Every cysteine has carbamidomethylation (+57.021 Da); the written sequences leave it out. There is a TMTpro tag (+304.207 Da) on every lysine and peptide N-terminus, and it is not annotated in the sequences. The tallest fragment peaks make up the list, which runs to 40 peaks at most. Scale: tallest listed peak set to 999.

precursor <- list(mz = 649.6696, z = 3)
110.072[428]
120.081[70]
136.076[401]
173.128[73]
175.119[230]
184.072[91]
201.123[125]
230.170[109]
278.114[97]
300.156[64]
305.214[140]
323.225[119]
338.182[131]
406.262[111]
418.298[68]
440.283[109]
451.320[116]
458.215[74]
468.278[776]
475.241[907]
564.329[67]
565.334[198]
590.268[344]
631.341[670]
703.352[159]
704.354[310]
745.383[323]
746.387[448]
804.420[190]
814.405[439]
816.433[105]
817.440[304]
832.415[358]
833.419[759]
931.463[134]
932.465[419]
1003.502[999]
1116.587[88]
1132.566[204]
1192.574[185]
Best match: YYNSIADIIDHYR (high, 99%)
Theoretical neutral mass: 1945.9859 Da
Precursor mass error: +0.6 ppm
Share of listed intensity explained: 57%
Backbone bonds with an ion: 11 of 12
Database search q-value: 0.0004
Taxon: Python bivittatus
Neutral mass: 1945.987 Da
Peak annotations: 175.119 = y1, 338.182 = y2, 475.241 = y3, 590.268 = y4, 703.352 = y5, 816.433 = y6, 931.463 = y7, 468.278 = b1, 631.341 = b2, 745.383 = b3, 832.415 = b4, 458.215 = y3-NH3, 814.405 = b4-H2O, 440.283 = a1, 804.420 = a4, 173.128 = internal SI-CO, 201.123 = internal SI, 278.114 = internal YN, 300.156 = internal IAD, 110.072 = immonium H, 136.076 = immonium Y, 305.214 = tag ion

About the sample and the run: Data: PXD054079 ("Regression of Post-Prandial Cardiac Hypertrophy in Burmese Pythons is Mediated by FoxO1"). Species sampled: Python bivittatus. Digested with trypsin. Data acquired on Q Exactive HF-X. The software merged each recognised isotope cluster into one peak at charge 1.